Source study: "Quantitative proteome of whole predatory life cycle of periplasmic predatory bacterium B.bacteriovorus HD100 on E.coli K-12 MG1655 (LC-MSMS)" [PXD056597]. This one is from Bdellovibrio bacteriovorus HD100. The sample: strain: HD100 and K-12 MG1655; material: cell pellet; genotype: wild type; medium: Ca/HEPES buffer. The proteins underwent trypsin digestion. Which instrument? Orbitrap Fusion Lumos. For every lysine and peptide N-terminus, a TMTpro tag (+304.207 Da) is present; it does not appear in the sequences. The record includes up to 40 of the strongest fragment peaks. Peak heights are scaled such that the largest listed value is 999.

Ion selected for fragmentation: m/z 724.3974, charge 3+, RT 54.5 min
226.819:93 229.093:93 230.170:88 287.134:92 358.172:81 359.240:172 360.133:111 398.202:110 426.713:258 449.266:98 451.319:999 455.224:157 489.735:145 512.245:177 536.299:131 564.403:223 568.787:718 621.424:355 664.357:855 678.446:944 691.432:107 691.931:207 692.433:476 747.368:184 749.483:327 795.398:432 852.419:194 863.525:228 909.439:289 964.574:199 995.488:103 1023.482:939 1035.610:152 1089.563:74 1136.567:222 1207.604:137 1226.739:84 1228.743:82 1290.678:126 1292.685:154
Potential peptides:
1. GSSQMGGNIATNAGGIK (confidence 99%)
Modifications: only the fixed ones | Theoretical neutral mass: 2170.1661 Da | Mass error: +1.9 ppm | Backbone bonds with an ion: 15 of 16 | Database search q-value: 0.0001 | Protein match: Oxidoreductase (Bd2890, Q6MJ93) | Observed mass: 2170.170 Da
Peak annotations: y1 = 451.32, y4 = 678.45, b8 = 1023.48, b4 = 664.36, b5 = 795.40, y3 = 621.42, y5 = 749.48, b7 = 909.44, y6 = 863.53, y2 = 564.40, b9 = 1136.57, y7 = 964.57, b6 = 852.42, y8 = 1035.61, b10 = 1207.60, b3 = 536.30, int. MGGN = 360.13, a8 = 995.49, b2 = 449.27, int. GGN = 229.09, int. ATN = 287.13, int. ATNA = 358.17